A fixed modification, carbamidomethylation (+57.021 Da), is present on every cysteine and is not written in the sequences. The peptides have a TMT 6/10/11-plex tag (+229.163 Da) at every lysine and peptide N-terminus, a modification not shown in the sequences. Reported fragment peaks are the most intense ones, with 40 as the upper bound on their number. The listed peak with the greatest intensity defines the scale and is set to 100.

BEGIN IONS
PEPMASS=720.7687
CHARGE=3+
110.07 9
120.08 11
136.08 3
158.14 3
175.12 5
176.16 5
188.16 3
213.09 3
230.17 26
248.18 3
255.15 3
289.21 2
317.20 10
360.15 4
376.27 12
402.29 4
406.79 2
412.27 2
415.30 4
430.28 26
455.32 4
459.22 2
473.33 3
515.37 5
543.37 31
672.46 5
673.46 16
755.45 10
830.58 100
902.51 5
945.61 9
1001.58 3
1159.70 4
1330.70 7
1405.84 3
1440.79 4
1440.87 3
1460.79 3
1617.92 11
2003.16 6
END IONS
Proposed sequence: SLIPDFVVDDPKK
How sure: near certain, 99%
Formula: C92[13C]12H169N18[15N]3O27 | Monoisotopic mass: 2159.2810 Da | Share of listed intensity explained: 79% | Cleavages seen: 9 of 12 | Protein match: DNA ligase (NEMVEDRAFT_v1g230001, A7SE93) | Protein positions: 716-728 | Taxon: Nematostella vectensis | Observed mass: 2159.284 Da | Residues the ladder does not order: P4-D5, V8-D9, P11-K12
Assignments:
y1	376.27
y3	830.58
y4	945.61
y6	1159.70
y8	1405.84
y10	1617.92
b1	317.20
b2	430.28
b3	543.37
b5	755.45
b6	902.51
b7	1001.58
b10	1330.70
b2-H2O	412.27
a1	289.21
a2	402.29
a3	515.37
int(PD)	213.09
int(PDF)	360.15
int(PK)	455.32
int(PDFV)	459.22
F immonium	120.08
whole tag	230.17

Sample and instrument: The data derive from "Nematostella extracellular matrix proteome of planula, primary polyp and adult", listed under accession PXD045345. The sample originates from Nematostella vectensis. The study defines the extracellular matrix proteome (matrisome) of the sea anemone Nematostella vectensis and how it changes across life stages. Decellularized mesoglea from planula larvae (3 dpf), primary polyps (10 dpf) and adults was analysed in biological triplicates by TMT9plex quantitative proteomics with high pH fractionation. Recorded for this sample: material: decellularized mesoglea (extracellular matrix). The enzyme used for digestion was trypsin. Instrument | Q Exactive.